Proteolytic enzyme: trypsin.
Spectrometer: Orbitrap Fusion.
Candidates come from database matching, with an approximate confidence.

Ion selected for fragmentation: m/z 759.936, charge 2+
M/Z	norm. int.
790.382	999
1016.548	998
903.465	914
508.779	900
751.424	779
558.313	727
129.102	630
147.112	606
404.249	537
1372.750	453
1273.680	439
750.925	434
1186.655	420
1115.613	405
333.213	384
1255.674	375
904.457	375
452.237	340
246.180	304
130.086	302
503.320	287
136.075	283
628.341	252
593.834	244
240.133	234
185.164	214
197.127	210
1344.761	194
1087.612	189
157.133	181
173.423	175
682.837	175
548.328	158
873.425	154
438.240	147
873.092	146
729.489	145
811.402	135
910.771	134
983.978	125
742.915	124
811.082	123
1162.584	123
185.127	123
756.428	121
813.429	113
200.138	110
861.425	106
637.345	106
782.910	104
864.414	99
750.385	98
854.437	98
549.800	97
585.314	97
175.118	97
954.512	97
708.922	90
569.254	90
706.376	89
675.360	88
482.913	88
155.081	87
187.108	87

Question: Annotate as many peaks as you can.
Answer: 147.112: y1, 246.180: y2, 333.213: y3, 404.249: y4, 503.320: y5, 729.489: y7, 675.360: b6, 790.382: b7, 903.465: b8, 452.237: b8(2+), 1016.548: b9, 508.779: b9(2+), 1115.613: b10, 558.313: b10(2+), 1186.655: b11, 593.834: b11(2+), 1273.680: b12, 637.345: b12(2+), 1372.750: b13, 129.102: y1-18, 130.086: y1-17, 1344.761: y13-18, 549.800: b10-17(2+), 585.314: b11-17(2+), 1255.674: b12-18, 628.341: b12-18(2+), 750.925: prec-18(2+), 751.424: prec-17(2+), 187.108: internal SV, 136.075: imm(Y)

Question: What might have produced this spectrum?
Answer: {"RYANIGDIIVASVK": "99%"}

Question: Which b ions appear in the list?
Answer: b6, b7, b8, b9, b10, b11, b12 and b13.

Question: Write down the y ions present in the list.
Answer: y1, y2, y3, y4, y5 and y7.

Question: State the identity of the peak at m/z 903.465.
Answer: m/z 903.465 = b8; the first 8 residues (RYANIGDI), charge 1+.